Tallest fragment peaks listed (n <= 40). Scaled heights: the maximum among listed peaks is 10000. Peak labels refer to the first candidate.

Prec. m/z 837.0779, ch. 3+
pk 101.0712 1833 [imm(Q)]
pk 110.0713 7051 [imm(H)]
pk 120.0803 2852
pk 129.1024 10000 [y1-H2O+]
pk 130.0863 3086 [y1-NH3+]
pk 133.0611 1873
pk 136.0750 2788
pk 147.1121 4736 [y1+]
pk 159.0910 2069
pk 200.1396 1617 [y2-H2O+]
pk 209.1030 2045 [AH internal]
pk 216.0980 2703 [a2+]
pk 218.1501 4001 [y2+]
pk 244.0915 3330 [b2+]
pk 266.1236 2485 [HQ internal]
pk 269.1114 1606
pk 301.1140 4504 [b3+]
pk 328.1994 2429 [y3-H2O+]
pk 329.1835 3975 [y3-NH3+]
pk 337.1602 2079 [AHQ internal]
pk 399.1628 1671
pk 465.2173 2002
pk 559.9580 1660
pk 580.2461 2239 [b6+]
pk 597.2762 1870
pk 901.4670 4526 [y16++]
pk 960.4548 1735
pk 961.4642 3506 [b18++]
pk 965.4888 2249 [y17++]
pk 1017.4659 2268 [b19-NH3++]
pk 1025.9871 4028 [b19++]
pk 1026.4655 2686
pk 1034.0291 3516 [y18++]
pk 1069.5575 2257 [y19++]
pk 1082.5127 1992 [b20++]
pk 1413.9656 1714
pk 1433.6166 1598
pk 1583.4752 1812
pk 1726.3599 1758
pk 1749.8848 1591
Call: DQGAAHQASLDEATRLQEELQAK (very high, 99%)
Mods: none
Elemental formula: C103H169N33O40
Bond coverage: 11 of 22
Neutral mass: 2508.212 Da
Order taken from the database: D1-Q2, A8-E18

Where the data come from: Experimental condition: run type: standard. The fragmentation method was HCD. Origin: chemical peptide synthesis.